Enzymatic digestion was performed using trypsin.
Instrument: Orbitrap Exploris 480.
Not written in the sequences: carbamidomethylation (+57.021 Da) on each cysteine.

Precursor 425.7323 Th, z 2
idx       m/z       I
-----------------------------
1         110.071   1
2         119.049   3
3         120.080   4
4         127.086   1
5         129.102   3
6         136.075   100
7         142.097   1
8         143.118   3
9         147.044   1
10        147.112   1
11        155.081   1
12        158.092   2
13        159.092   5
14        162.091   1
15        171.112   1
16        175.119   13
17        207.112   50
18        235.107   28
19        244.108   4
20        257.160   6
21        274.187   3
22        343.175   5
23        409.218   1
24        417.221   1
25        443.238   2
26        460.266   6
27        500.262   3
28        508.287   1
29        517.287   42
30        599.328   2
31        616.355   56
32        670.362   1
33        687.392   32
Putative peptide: YAVGWVR
Conf.: high, 99%
Modified residues: none | Mass error: +0.4 ppm | Bond coverage: 6 of 6 | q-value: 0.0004 | Measured neutral mass: 849.450 Da | Cleavage: one end was not made by the enzyme | Order not shown by the fragments: none
Marked peaks: 136.075 (Y immonium), 616.355 (y5+), 207.112 (a2+), 517.287 (y4+), 687.392 (y6+), 235.107 (b2+), 175.119 (y1+), 257.160 (y2-NH3+), 460.266 (y3+), 159.092 (W immonium), 343.175 (internal-VGW), 244.108 (internal-GW), 143.118 (internal-AV-CO), 274.187 (y2+), 500.262 (y4-NH3+), 599.328 (y5-NH3+), 443.238 (y3-NH3+), 158.092 (y1-NH3+), 417.221 (p-NH3++), 171.112 (internal-AV), 670.362 (y6-NH3+)